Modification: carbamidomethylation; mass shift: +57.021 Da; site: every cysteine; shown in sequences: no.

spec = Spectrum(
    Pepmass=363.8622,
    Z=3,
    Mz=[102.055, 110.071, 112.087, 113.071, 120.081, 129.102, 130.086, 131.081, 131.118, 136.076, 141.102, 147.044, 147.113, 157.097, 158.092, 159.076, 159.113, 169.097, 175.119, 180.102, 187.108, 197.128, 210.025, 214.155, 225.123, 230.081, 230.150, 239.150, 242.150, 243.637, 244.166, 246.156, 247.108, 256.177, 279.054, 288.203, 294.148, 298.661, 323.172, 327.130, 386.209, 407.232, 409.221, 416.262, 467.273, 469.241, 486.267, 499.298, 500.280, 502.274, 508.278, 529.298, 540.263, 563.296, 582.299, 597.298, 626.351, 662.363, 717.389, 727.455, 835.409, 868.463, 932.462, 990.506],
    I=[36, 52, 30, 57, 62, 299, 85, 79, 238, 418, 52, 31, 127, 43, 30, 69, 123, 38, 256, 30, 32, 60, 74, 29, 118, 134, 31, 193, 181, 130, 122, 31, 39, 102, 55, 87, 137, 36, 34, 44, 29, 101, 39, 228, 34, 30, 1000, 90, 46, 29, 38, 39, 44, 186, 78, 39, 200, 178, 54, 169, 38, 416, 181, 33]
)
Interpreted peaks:
* 147.11 = y(1) +K
* 294.15 = y(2) +M[Oxidation]
* 407.23 = y(3) +I
* 508.28 = y(4) +T
* 990.51 = y(8)
* 256.18 = b(2) +VR
* 467.27 = b(4) +PN
* 582.30 = b(5) +D
* 129.10 = y(1)-H2O
* 130.09 = y(1)-NH3
* 230.15 = y(2)-CH4SO
* 239.15 = b(2)-NH3
* 120.08 = b(2)-NH3²⁺
* 112.09 = R-NH3 immonium
Putative IDs:
  VRPNDTIM[Oxidation]K [fairly high]
PTMs: oxidation on M8; Chemical formula: C45H80N14O15S; Calculated monoisotopic mass: 1088.5648 Da; Bond coverage: 7 of 8; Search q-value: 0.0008; Stretches of unproven order: P3-N4

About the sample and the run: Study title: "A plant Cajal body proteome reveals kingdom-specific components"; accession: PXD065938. In terms of species, the sample is from Nicotiana benthamiana. Recorded for this sample: material: leaf nuclear fractions and isolated Cajal bodies; extract: fluorescence-activated sorted nuclei and particles, crosslink reversed; method: label-free, Orbitrap Exploris 480, top20 HCD; pooled peak list. Proteolysis was carried out with trypsin. Multiply charged fragments may be listed at their singly charged m/z, since the data were charge-deconvoluted.